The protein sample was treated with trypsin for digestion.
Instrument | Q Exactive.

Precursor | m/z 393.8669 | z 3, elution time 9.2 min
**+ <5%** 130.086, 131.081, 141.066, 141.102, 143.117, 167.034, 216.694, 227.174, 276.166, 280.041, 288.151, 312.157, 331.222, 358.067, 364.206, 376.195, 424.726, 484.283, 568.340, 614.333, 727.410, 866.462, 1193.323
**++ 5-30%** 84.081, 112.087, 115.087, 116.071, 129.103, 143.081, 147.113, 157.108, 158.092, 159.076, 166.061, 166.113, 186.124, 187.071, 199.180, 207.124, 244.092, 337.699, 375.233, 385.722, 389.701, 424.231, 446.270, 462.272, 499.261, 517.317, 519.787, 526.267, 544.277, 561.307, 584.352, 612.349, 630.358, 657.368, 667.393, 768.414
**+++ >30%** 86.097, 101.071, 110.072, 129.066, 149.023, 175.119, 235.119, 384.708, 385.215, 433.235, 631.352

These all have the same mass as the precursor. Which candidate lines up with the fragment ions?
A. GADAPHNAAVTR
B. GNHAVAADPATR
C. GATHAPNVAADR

Candidate A. Matched b and y fragment ions: 11 for A, 2 for B and 3 for C.

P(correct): 0.99
Marked peaks: 101.071 (a2) | 110.072 (Imm-H) | 112.087 (Imm-R-NH3) | 115.087 (internal AA-CO) | 129.066 (b2) | 143.081 (internal AA) | 157.108 (y1-H2O) | 158.092 (y1-NH3) | 159.076 (internal AD-CO) | 175.119 (y1) | 187.071 (internal AD) | 207.124 (internal PH-CO) | 235.119 (internal PH) | 244.092 (b3) | 276.166 (y2) | 375.233 (y3) | 376.195 (y7-NH3++) | 384.708 (y7++) | 424.231 (y8-H2O++) | 424.726 (y8-NH3++) | 433.235 (y8++) | 446.270 (y4) | 526.267 (y10++) | 631.352 (y6) | 768.414 (y7)